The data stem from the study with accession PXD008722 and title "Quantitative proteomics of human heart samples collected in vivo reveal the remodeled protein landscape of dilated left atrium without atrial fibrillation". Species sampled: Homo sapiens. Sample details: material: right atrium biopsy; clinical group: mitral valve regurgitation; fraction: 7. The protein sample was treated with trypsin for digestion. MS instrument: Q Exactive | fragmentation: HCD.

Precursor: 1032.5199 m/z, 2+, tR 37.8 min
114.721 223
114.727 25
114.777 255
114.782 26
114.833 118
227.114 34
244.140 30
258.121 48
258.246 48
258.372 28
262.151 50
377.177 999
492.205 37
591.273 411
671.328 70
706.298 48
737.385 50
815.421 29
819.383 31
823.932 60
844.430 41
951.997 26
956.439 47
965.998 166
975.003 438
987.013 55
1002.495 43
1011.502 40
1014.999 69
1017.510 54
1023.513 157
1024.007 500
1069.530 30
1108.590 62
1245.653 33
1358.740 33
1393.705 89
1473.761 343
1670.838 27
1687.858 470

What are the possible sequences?
GLC[+57.0215]SPRPNILHLDVDSRD [secure, 99%]

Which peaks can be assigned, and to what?
y3 (377.177); y4 (492.205); y5 (591.273); y6 (706.298); y7 (819.383); y8 (956.439); y9 (1069.530); y12 (1393.705); y14^2+ (823.932); b6 (671.328); b10 (1108.590); b11 (1245.653); b12 (1358.740); b13 (1473.761); b13^2+ (737.385); b15 (1687.858); b15^2+ (844.430); b17^2+ (965.998); y14-NH3^2+ (815.421); b15-NH3 (1670.838); precursor-H2O^2+ (1023.513); precursor-NH3^2+ (1024.007); internal-SR (244.140)

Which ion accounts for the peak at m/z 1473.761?
The annotation at m/z 1473.761 is b13, which stands for the first 13 residues (GLCSPRPNILHLD), charge 1+.

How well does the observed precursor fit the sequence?
theoretical_mz=1032.5182; error=+1.7 ppm.